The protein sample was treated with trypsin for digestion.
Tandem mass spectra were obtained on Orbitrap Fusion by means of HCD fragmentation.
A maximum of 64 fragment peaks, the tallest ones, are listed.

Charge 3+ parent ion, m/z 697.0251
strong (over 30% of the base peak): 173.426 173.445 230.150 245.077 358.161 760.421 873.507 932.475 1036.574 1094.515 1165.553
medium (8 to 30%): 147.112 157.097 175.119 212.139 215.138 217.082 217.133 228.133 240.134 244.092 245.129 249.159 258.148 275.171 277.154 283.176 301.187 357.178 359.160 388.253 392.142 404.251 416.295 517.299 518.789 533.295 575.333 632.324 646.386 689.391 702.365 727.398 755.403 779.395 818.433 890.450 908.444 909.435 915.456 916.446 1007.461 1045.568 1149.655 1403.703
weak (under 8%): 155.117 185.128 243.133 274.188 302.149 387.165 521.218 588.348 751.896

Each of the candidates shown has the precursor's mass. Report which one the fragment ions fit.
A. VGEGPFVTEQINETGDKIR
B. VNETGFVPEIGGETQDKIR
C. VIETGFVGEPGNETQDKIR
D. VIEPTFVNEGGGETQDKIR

The answer is A. How many b and y ions does each candidate match? 12 for A, 3 for B, 4 for C and 3 for D.

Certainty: 99%
Peak identities:
b2	157.097
y1	175.119
a3	258.148
y3	416.295
y5	588.348
y6	689.391
y12^2	702.365
y13^2	751.896
y7	818.433
y8-17	915.456
b9	916.446
y8	932.475
y9	1045.568
y12	1403.703